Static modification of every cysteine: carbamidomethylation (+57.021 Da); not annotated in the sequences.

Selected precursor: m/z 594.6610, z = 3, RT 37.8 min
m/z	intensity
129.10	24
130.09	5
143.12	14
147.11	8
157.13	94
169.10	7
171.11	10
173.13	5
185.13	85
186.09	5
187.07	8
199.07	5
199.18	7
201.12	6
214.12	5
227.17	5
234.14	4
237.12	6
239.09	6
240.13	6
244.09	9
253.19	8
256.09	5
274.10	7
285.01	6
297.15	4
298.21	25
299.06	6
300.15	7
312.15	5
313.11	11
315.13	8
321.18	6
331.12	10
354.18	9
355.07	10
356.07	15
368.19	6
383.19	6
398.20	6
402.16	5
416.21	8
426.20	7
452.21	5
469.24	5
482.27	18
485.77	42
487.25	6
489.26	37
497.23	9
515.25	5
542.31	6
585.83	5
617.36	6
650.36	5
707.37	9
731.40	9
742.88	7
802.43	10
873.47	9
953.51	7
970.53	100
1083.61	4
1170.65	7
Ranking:
- ALLAGGESLPAANKPASSK: 99%
Modifications: none
Calculated monoisotopic mass: 1780.9683 Da
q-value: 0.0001
From protein: Bifunctional protein GlmU (glmU, A0A0K2GFU2)
Residues: 482-500
Organism: Nitrospira moscoviensis
Precursor neutral mass: 1780.961 Da
Order not shown by the fragments: A1-L2, G5-E7, P15-A16
Assigned peaks: 147.11 is y1, 234.14 is y2, 321.18 is y3, 489.26 is y5, 617.36 is y6, 731.40 is y7, 802.43 is y8, 873.47 is y9, 970.53 is y10, 485.77 is y10++, 1083.61 is y11, 542.31 is y11++, 1170.65 is y12, 585.83 is y12++, 707.37 is y15++, 742.88 is y16++, 185.13 is b2, 298.21 is b3, 129.10 is y1-H2O, 130.09 is y1-NH3, 953.51 is y10-NH3, 157.13 is a2, 169.10 is internal-PA, 173.13 is internal-SL-CO, 186.09 is internal-AN, 187.07 is internal-GE, 199.18 is internal-LL-CO, 201.12 is internal-SL, 227.17 is internal-LL, 240.13 is internal-PAA, 244.09 is internal-GGE, 256.09 is internal-GES-H2O, 274.10 is internal-GES, 315.13 is internal-AGGE, 331.12 is internal-GGES, 354.18 is internal-PAAN, 482.27 is internal-PAANK

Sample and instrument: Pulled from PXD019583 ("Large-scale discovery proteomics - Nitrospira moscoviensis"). The biological material was derived from Nitrospira moscoviensis. Sample conditions: run type: fraction series; strain: M-1; genome: NZ_CP011801.1; material: cells; medium: NOB mineral salts medium with nitrite; setting: membrane bioreactor, steady state; extract: soluble protein fraction, high pH reversed-phase fractionated; fraction: high pH fraction 4. Digest: trypsin. Which instrument? Q Exactive.